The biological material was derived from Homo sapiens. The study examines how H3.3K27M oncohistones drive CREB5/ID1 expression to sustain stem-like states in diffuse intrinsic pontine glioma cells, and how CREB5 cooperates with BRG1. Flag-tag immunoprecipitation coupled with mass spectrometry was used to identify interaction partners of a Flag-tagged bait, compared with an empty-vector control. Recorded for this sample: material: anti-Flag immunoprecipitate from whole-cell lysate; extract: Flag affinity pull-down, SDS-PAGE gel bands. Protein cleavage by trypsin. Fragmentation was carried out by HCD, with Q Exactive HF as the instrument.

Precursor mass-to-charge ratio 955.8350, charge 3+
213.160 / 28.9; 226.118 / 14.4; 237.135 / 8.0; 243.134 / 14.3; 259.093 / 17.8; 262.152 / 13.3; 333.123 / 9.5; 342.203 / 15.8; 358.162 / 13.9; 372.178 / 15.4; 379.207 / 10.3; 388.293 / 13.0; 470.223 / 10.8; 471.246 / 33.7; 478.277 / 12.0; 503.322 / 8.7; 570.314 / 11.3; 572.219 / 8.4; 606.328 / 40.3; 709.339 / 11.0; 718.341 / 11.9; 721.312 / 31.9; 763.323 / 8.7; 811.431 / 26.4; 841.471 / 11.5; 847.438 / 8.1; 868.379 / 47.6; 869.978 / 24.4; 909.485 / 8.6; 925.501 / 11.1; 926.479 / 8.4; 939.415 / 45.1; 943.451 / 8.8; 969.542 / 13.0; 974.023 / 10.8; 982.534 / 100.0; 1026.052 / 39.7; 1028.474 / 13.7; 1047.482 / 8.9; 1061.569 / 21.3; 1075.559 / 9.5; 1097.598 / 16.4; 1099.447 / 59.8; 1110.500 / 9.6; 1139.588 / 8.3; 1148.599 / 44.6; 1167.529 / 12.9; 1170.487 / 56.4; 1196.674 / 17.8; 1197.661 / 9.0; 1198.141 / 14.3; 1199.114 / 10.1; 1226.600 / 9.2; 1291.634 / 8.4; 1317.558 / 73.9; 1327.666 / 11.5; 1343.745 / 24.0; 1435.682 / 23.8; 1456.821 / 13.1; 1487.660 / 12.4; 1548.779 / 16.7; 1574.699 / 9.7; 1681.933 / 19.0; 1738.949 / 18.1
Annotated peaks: b2 213.160, int. PQ 226.118, int. LE 243.134, int. EE 259.093, int. C(+71.04)AS 333.123, b3 342.203, int. EEV 358.162, int. LEE 372.178, y3 388.293, b4 471.246, y4 503.322, b5 570.314, y15 2+ 841.471, y16 2+ 869.978, y17-NH3 2+ 925.501, y8 969.542, y18-NH3 2+ 974.023, y18 2+ 982.534, y19 2+ 1026.052, y20 2+ 1061.569, y9 1097.598, y21-H2O 2+ 1139.588, y21 2+ 1148.599, b11-NH3 1167.529, y10 1196.674, y22 2+ 1198.141, y11 1343.745, y12 1456.821, y15 1681.933, y16 1738.949
Sequences that fit:
* VLEEVC(+71.04)ASPQGPGALFVQSHLEDLKK (0.99)
Mods: propionamide on C6; Explained intensity: 48%; Bond coverage: 16 of 25; Organism: Homo sapiens; Measured neutral mass: 2864.483 Da; Residues the ladder does not order: V1-L2, P9-Q10, P12-A14, S19-E22, L24-K26